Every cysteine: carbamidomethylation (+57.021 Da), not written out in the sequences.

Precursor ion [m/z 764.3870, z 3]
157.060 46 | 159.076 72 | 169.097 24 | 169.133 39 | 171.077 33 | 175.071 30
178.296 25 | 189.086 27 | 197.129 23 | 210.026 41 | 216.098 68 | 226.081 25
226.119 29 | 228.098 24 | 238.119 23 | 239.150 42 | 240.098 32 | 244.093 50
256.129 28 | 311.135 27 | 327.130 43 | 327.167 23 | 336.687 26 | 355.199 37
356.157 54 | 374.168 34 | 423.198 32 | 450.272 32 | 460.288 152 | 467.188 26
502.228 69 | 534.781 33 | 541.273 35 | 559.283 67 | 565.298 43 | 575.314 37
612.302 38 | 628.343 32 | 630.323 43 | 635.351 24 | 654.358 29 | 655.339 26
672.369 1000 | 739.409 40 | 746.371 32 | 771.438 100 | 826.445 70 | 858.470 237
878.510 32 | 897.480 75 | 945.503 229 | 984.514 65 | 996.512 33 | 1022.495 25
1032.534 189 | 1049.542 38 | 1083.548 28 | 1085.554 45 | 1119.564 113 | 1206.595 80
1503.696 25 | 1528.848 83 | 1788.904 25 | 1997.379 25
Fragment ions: 460.288 -> y4 | 575.314 -> y5 | 672.369 -> y6 | 336.687 -> y6^2+ | 771.438 -> y7 | 858.470 -> y8 | 945.503 -> y9 | 1032.534 -> y10 | 1119.564 -> y11 | 1206.595 -> y12 | 159.076 -> b2 | 374.168 -> b4 | 502.228 -> b5 | 630.323 -> b6 | 826.445 -> b8 | 897.480 -> b9 | 984.514 -> b10 | 1085.554 -> b11 | 654.358 -> y6-H2O | 655.339 -> y6-NH3 | 228.098 -> b3-H2O | 356.157 -> b4-H2O | 1503.696 -> b16-NH3 | 157.060 -> SS-H2O internal | 169.133 -> PV-CO internal | 171.077 -> ST-H2O internal | 175.071 -> SS internal | 189.086 -> ST internal | 197.129 -> PV internal | 216.098 -> SQ internal | 355.199 -> PVAS internal | 541.273 -> PDRAT internal
Putative IDs:
  SASQQKPVASTSSSSSVPDRATL (confidence 99%)
PTMs: none
Chemical formula: C93H159N29O38
Calculated mass: 2290.1401 Da
Share of listed intensity explained: 74%
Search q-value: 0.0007
Source protein: Small ribosomal subunit protein uS2m (mrps-2, O17004)
Residues: 20-42
Measured neutral mass: 2290.139 Da

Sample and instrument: The sample originates from Caenorhabditis elegans. The sample: strain: syp-4::ha(ie29); gfp::cosa-1(meIs8); genotype: HA-tagged SYP-4, GFP-tagged COSA-1; material: meiotic nuclei from germline; time: young adult (48 hours after L1); medium: peptone-enriched nematode growth medium with E. coli OP50; treatment: bait: anti-HA antibody (SYP-4::HA); extract: anti-HA immunoprecipitation, in-gel digestion. Peptides were generated by digestion with chymotrypsin.